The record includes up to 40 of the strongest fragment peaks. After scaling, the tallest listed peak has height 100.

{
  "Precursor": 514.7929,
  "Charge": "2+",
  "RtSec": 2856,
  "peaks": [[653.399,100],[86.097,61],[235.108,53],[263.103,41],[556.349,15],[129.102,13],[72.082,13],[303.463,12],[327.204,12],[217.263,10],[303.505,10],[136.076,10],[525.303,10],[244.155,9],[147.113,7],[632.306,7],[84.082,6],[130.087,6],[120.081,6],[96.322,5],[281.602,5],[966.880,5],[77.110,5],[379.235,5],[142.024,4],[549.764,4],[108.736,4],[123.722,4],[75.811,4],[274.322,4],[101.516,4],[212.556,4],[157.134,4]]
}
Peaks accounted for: y1 +K = 147.113, y5 = 556.349, y6 +P = 653.399, y6(2+) = 327.204, b2 +DF = 263.103, y1-H2O = 129.102, y1-NH3 = 130.087, a2 = 235.108, internal IPPA = 379.235, Imm-K-NH3 = 84.082, Imm-L/I = 86.097, Imm-F = 120.081
Leading candidate: DFIPPALQK
Confidence: 95%
Runners-up: -
Modifications: none | Elemental formula: C49H77N11O13 | Monoisotopic mass: 1027.5702 Da | Precursor mass error: +1.0 ppm | Bonds covered: 4 of 8 | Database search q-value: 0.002 | From protein: Glutamate--cysteine ligase (Gclc, Q9W3K5) | Protein positions: 698-706 | Stretches of unproven order: D1-F2, P5-Q8

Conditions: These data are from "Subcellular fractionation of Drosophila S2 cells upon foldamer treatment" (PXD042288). Derived from Drosophila melanogaster. Sample details: material: cultured cells; medium: Schneider's Drosophila medium; time: 48 h. The protease here was trypsin. Fragment spectra were generated by HCD and measured on Q Exactive HF.